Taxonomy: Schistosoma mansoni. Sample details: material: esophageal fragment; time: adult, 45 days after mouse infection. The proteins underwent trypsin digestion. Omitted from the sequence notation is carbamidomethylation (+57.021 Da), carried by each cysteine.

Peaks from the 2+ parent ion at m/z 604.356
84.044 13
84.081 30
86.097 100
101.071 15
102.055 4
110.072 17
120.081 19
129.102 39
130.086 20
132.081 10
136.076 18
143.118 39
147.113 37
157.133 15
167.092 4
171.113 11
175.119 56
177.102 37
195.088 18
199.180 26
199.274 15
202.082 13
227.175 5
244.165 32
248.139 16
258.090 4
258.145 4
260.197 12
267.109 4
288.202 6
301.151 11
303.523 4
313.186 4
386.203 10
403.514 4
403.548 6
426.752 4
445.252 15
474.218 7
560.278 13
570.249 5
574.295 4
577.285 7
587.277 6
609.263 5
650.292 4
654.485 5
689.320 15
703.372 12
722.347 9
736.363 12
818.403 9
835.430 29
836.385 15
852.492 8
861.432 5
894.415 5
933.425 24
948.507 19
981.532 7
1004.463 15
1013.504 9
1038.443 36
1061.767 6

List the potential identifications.
LIEHQDVIIK
Reliability: 99%

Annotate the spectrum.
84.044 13 immonium E-H2O
84.081 30 immonium K-NH3
86.097 100 immonium L/I
101.071 15 immonium Q
102.055 4 immonium E
110.072 17 immonium H
120.081 19 ?
129.102 39 y1-H2O
130.086 20 y1-NH3
132.081 10 ?
136.076 18 ?
143.118 39 ?
147.113 37 y1
157.133 15 ?
167.092 4 ?
171.113 11 ?
175.119 56 ?
177.102 37 ?
195.088 18 ?
199.180 26 a2
199.274 15 ?
202.082 13 ?
227.175 5 b2
244.165 32 ?
248.139 16 ?
258.090 4 ?
258.145 4 ?
260.197 12 y2
267.109 4 ?
288.202 6 ?
301.151 11 ?
303.523 4 ?
313.186 4 ?
386.203 10 ?
403.514 4 ?
403.548 6 ?
426.752 4 y7++
445.252 15 ?
474.218 7 ?
560.278 13 ?
570.249 5 ?
574.295 4 ?
577.285 7 ?
587.277 6 ?
609.263 5 ?
650.292 4 ?
654.485 5 ?
689.320 15 ?
703.372 12 ?
722.347 9 ?
736.363 12 b6
818.403 9 b7-NH3
835.430 29 b7
836.385 15 ?
852.492 8 y7
861.432 5 ?
894.415 5 ?
933.425 24 ?
948.507 19 b8
981.532 7 y8
1004.463 15 ?
1013.504 9 ?
1038.443 36 ?
1061.767 6 ?
Probably co-isolated: AVSDFEDGNVR, charge 2, m/z 604.78; its peaks: b2 171.113, y1 175.119, b3 258.145, y4 445.252, y5 560.278, y6 689.320, y7 836.385, y9 1038.443